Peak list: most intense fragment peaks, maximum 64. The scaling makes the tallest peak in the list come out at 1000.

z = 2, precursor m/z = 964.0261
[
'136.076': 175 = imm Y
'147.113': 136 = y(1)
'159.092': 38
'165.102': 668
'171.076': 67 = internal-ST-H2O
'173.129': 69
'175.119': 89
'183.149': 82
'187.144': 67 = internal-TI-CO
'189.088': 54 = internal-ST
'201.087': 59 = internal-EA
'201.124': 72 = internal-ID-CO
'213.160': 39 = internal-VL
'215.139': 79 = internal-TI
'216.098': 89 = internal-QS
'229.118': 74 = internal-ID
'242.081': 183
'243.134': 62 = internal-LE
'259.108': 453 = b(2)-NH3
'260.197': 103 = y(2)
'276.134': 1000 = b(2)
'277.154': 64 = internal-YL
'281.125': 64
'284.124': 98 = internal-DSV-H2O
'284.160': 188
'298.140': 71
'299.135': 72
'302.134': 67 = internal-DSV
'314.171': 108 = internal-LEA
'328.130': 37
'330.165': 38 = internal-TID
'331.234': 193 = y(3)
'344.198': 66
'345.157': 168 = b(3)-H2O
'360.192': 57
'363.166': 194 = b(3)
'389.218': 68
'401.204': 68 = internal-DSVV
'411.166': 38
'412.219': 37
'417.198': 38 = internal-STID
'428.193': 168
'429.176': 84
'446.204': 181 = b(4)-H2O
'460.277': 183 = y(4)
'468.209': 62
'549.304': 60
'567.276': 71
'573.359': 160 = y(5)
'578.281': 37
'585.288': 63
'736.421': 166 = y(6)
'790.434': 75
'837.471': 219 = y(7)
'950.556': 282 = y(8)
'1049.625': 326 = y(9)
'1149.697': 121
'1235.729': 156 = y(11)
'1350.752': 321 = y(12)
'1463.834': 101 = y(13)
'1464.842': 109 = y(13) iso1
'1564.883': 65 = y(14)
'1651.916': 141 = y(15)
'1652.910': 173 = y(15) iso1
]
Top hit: FQSTIDSVVLTYLEALK [high, 99%]
Modifications: none
Elemental formula: C89H143N19O28
Theoretical neutral mass: 1926.0350 Da
Precursor error: +1.4 ppm
Bonds covered: 14 of 16
Protein: D-2-hydroxyglutarate dehydrogenase (VSAL_I2062, B6EHT4)
Organism: Aliivibrio salmonicida

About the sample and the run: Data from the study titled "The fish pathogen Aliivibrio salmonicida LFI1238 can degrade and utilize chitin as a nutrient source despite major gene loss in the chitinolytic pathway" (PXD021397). The origin of the sample is Aliivibrio salmonicida LFI1238. Conditions of this sample: strain: LFI1238; medium: minimal medium with 1% beta-chitin as sole carbon source; time: mid-exponential phase. The digestion used trypsin. Run on Q Exactive, fragmented with HCD.